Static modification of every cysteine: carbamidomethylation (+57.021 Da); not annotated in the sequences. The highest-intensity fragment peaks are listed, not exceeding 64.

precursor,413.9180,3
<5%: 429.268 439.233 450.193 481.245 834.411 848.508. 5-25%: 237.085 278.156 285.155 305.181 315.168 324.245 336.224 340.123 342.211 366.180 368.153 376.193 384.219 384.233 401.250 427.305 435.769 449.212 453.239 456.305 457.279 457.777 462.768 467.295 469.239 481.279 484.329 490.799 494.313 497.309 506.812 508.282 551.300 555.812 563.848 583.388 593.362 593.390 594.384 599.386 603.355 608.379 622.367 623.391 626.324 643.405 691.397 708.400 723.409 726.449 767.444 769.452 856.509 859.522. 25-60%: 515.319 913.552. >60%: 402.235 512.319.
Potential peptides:
  LNVGGGVKIPTGK	85%
  VNIGGGVKIPTGK	15%
The evidence is split between these peptides.
Modified residues: none; Calculated monoisotopic mass: 1238.7347 Da; Mass error: -2.0 ppm; Share of listed intensity explained: 44%; Bonds covered: 7 of 12; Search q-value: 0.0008; Taxon: Flavobacterium johnsoniae; Observed mass: 1238.732 Da; Stretches of unproven order: L1-N2, G5-V7, T11-K13
Peak assignments (top candidate): {"402.24": "y4", "913.55": "y10", "515.32": "y5", "305.18": "y3", "708.40": "b8-NH3", "384.22": "b4", "856.51": "y9", "497.31": "y5-H2O", "643.41": "y6", "457.28": "y10++", "342.21": "internal GGVK", "506.81": "y11++", "481.25": "b6-NH3"}

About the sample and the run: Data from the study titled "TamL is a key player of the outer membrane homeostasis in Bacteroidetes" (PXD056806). The sample was obtained from Flavobacterium johnsoniae. Experimental condition: medium: CYE medium. The proteins underwent trypsin digestion. Instrument = timsTOF Pro.